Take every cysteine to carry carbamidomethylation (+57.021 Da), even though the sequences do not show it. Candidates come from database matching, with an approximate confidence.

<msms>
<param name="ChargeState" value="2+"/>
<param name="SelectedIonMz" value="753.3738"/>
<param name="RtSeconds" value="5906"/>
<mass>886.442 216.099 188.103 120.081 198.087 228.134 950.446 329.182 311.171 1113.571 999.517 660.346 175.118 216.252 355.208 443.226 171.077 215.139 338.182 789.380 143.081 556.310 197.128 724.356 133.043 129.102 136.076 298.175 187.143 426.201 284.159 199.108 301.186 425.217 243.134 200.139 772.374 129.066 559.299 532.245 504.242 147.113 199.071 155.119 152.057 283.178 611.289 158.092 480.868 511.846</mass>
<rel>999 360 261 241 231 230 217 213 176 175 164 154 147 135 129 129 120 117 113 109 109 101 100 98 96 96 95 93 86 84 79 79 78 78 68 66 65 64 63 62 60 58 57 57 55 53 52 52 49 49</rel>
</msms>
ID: NTLNLPETGFPM[Oxidation]R [0.99]
Modifications: oxidation on M12 | Bonds covered: 6 of 12 | From protein: Isoleucine--tRNA ligase (ileS, B4F2T5) | Position in protein: 6-18 | Precursor neutral mass: 1504.733 Da | Residues the ladder does not order: N1-T2, P6-E7, T8-M12
What each peak is:
120.081,Imm-F
158.092,y1-NH3+
175.118,y1+
188.103,a2+
198.087,b2-H2O+
199.071,b2-NH3+
216.099,b2+
301.186,a3+
311.171,b3-H2O+
329.182,b3+
355.208,y3-CH4SO+
425.217,b4-H2O+
426.201,b4-NH3+
443.226,b4+
532.245,internal PETGF
556.310,b5+
559.299,y5-CH4SO+
660.346,y6-CH4SO+
724.356,y6+
886.442,y8-CH4SO+
950.446,y8+
1113.571,y10-CH4SO+

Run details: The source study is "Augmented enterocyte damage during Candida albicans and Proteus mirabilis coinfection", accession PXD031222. Species in the dataset: Candida albicans and Proteus mirabilis HI4320. Sample conditions: strain: HI4320; medium: KBM cell culture medium; treatment: none (unconditioned medium); time: 5 h. Digestion protease: trypsin. Analysis was carried out on Q Exactive HF.